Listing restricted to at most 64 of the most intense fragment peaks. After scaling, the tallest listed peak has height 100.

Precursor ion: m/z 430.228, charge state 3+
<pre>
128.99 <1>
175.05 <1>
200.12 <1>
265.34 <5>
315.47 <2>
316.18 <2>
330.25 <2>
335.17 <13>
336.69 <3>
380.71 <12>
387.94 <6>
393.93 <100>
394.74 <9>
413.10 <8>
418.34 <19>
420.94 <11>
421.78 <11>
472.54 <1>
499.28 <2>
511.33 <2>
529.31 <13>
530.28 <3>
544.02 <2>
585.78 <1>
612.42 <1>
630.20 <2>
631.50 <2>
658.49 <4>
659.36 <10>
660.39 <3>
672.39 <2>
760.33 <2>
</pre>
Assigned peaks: {"265.34": "y5^2", "330.25": "b6^2", "380.71": "b7^2", "420.94": "b8-17^2", "499.28": "b5", "511.33": "y5-18", "529.31": "y5", "530.28": "y5 isotope", "659.36": "b6", "660.39": "b6 isotope", "760.33": "b7"}
Ranked matches: {"KGDVVC[Carbamidomethyl]TPSGIR": "very high"}
Chemical formula: C53H93N17O18S
Calculated monoisotopic mass: 1287.6605 Da
Explained intensity: 25%
Bonds covered: 3 of 11
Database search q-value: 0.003
Source protein: Protein capicua homolog (CIC, Q96RK0)
Protein positions: 483-494
Species: Homo sapiens
Measured neutral mass: 1287.662 Da
Order not fixed by the main ion series: K1-V5, P8-R12

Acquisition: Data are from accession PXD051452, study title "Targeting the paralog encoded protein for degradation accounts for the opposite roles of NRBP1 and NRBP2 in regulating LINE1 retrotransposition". The sample comes from Homo sapiens. The digest was prepared with trypsin. Fragments were measured at unit resolution, so match them within 0.5 m/z.